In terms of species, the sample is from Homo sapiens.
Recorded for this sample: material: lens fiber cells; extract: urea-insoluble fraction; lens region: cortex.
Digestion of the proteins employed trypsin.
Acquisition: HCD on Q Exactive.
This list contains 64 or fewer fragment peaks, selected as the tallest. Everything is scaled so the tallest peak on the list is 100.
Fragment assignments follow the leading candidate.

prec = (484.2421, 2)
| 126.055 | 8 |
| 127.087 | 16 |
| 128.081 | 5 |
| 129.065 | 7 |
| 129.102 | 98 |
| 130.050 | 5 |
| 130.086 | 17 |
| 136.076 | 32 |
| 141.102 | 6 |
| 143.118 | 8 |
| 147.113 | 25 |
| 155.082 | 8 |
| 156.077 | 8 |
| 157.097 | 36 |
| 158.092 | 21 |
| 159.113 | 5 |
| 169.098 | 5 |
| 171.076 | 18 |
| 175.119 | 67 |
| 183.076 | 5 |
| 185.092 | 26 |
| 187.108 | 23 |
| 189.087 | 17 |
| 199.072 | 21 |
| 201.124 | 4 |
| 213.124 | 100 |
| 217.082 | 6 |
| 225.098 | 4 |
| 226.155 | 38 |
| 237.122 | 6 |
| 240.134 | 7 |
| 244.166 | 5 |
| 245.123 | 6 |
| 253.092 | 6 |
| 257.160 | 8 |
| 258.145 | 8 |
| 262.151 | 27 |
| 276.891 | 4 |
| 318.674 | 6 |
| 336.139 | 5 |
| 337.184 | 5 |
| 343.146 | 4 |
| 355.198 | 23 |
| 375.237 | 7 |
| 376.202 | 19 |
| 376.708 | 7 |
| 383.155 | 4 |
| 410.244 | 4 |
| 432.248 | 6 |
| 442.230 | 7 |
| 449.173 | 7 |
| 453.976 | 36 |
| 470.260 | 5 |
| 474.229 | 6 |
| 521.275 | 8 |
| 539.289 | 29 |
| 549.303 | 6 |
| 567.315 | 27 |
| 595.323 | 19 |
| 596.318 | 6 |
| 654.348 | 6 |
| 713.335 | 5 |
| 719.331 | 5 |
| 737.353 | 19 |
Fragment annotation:
  213.124 y2+
  470.260 y4+
  567.315 y5+
  654.348 y6+
  376.202 y7++
  217.082 b2+
  549.303 y5-H2O+
  318.674 y6-H2O++
  199.072 b2-H2O+
  383.155 b4-H2O+
  737.353 b7-H2O+
  189.087 a2+
  355.198 int PKE
  442.230 int SPKE
Candidate sequences:
1) ESPSPKEPP - 99%
Modified residues: none
Error: +3.9 ppm
Bond coverage: 5 of 8
Source protein: Gap junction alpha-3 protein (GJA3, Q9Y6H8)
Protein's organism: Homo sapiens
Measured neutral mass: 966.470 Da
Residues the ladder does not order: E1-S2, K6-E7